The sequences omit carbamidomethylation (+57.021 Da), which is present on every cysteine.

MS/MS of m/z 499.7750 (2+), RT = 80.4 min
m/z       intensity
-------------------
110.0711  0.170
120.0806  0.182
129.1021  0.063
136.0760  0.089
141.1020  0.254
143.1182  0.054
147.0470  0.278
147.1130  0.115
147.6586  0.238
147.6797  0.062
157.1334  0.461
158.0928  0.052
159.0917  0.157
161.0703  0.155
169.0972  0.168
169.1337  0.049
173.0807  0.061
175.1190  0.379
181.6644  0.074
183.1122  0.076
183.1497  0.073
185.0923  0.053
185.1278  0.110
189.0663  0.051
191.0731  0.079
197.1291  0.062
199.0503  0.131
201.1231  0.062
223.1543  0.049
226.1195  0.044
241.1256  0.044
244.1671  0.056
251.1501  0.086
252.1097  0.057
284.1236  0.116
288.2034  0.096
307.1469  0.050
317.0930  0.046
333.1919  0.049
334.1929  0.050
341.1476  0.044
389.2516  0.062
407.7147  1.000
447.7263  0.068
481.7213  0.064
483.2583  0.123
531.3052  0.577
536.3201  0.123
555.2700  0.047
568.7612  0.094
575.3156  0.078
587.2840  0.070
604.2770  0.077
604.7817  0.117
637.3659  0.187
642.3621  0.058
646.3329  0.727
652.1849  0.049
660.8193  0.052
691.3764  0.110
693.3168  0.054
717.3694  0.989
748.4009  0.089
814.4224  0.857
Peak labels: 407.71 y7²⁺ | 717.37 y6 | 814.42 y7 | 646.33 y5 | 531.31 y4 | 157.13 a2 | 175.12 y1 | 141.10 internal PA-CO | 169.10 internal PA | 159.09 Imm-W | 284.12 internal PAD | 185.13 b2 | 288.20 y2 | 158.09 y1-NH3 | 341.15 internal PADG
Sequences that fit: {"ALPADGWLR": "99%"}
Mods: none
Formula: C46H71N13O12
Mass error: +0.9 ppm
Backbone bonds with an ion: 6 of 8
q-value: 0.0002
Protein match: Uncharacterized protein Rv0499 (Rv0499, P9WKT9)
Residues: 244-252
Neutral mass: 997.535 Da
Order taken from the database: A1-L2, G6-W7

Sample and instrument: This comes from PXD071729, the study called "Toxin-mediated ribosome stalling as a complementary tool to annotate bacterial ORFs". The sample is from Mycobacterium tuberculosis H37Rv. Enzyme used for proteolysis: trypsin. Note that the instrument was Orbitrap Eclipse.